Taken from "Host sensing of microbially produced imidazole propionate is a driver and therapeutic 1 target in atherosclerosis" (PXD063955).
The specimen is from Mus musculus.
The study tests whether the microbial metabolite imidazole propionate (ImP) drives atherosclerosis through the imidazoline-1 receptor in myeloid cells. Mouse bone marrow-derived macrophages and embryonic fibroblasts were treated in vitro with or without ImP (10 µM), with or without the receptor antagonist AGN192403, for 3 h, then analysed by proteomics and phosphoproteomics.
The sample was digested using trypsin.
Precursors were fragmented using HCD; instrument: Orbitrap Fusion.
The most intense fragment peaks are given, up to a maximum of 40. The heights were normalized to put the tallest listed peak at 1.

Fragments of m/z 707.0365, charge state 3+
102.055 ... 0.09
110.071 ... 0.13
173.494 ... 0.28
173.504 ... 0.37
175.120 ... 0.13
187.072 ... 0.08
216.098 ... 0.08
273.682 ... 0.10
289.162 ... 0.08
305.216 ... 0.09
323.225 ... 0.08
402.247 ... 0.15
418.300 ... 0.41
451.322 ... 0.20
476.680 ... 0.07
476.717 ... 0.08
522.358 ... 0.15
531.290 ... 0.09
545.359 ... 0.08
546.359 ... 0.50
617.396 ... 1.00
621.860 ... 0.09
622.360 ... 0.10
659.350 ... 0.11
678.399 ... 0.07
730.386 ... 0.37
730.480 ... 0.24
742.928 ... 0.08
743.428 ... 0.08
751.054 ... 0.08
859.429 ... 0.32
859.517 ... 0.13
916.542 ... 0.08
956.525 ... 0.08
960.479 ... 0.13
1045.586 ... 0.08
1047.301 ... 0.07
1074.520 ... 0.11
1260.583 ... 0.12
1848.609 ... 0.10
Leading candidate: (+304.21)-LQALEGENTEAQELNR
Probability correct: 99%
Formula: C82[13C]7H148N24[15N]2O33
Precursor mass error: -0.0 ppm
Bond coverage: 15 of 15
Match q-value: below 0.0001
Protein: FYVE and coiled-coil domain-containing protein 1 (Fyco1, Q8VDC1)
Species: Mus musculus
Neutral mass: 2118.088 Da
Residues whose order the peaks leave open: none
Peak assignments: y1+ at 175.120, y2+ at 289.162, y3+ at 402.247, y4+ at 531.290, y5+ at 659.350, y6+ at 730.386, y7+ at 859.429, y8+ at 960.479, y9+ at 1074.520, y11+ at 1260.583, b1+ at 418.300, b2+ at 546.359, b3+ at 617.396, b4+ at 730.480, b5+ at 859.517, b6+ at 916.542, b7+ at 1045.586, internal-EG at 187.072, internal-NT at 216.098, E immonium at 102.055, tag ion at 305.216